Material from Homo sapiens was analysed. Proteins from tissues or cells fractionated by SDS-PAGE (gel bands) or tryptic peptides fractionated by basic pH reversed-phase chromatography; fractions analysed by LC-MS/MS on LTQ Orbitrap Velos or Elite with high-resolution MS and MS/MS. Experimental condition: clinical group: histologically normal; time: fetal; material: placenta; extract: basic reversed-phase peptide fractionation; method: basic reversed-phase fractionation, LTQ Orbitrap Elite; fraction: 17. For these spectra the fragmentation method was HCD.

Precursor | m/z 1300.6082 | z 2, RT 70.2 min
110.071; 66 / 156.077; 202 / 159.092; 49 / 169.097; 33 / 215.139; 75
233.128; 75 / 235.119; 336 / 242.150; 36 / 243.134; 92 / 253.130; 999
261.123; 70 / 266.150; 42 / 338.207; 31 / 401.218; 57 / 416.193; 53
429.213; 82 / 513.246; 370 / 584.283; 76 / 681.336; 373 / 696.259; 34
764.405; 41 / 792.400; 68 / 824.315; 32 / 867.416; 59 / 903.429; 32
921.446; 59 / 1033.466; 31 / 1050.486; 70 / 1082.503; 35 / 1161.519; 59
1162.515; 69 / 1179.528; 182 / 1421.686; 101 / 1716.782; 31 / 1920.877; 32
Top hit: EIIQNGHEEEPLENTWPAPYPH
Reliability: 99%
Also possible: none
PTMs: none
Elemental formula: C117H166N30O38
Calculated monoisotopic mass: 2599.1979 Da
Intensity explained: 96%
Protein's organism: Homo sapiens
Fragment ions: 110.071 = Imm-H, 156.077 = y(1), 159.092 = Imm-W, 169.097 = PA internal, 215.139 = a(2), 233.128 = PY-CO internal, 235.119 = y(2)-H2O, 242.150 = IQ internal, 243.134 = b(2), 253.130 = y(2), 261.123 = PY internal, 266.150 = PAP internal, 338.207 = b(3)-H2O, 416.193 = y(3), 429.213 = PAPY internal, 513.246 = y(4), 584.283 = y(5), 681.336 = y(6), 764.405 = a(7), 792.400 = b(7), 867.416 = y(7), 903.429 = b(8)-H2O, 921.446 = b(8), 1033.466 = b(9)-NH3, 1050.486 = b(9), 1082.503 = y(9), 1161.519 = b(10)-H2O, 1162.515 = b(10)-H2O 13C, 1179.528 = b(10), 1421.686 = y(12), 1716.782 = b(15)-NH3